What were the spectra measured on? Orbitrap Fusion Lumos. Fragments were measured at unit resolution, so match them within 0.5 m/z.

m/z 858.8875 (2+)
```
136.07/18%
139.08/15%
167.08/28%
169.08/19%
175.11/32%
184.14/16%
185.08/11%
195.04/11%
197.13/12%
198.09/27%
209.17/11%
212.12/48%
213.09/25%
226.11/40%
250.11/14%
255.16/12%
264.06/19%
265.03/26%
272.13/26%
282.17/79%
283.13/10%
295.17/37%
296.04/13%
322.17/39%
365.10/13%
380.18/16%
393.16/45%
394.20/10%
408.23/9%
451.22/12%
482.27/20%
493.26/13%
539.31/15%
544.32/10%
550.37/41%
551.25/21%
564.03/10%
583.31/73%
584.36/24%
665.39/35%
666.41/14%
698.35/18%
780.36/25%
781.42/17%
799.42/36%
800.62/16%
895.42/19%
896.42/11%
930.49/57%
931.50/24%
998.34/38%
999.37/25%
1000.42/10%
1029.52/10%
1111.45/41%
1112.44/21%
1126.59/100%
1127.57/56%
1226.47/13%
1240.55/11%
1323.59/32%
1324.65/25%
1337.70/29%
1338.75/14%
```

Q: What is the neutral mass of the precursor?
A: From (m/z − 1.00728) × 2 we get 1715.760 Da.

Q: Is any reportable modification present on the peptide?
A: Yes. Present: phosphorylation on S1.

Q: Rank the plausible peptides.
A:
1) S[+79.9663]PDPNPVMTDTPIPR (99%)

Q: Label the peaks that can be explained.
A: 167.08 -> b2-H3PO4, 175.11 -> y1, 255.16 -> y2-NH3, 265.03 -> b2, 272.13 -> y2, 282.17 -> b3-H3PO4, 380.18 -> b3, 482.27 -> y4, 493.26 -> b5-H3PO4, 564.03 -> y10 2+, 583.31 -> y5, 584.36 -> y5 M+1, 698.35 -> y6, 799.42 -> y7, 800.62 -> y7 M+1, 930.49 -> y8, 931.50 -> y8 M+1, 1029.52 -> y9, 1126.59 -> y10, 1127.57 -> y10 M+1, 1240.55 -> y11, 1337.70 -> y12, 1338.75 -> y12 M+1

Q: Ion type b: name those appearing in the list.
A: b2 and b3.

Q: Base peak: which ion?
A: Identity of m/z 1126.59: y10 - the last 10 residues (PVMTDTPIPR), charge 1+.

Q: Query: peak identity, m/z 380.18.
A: m/z 380.18, ion b3, the first 3 residues (SPD), charge 1+.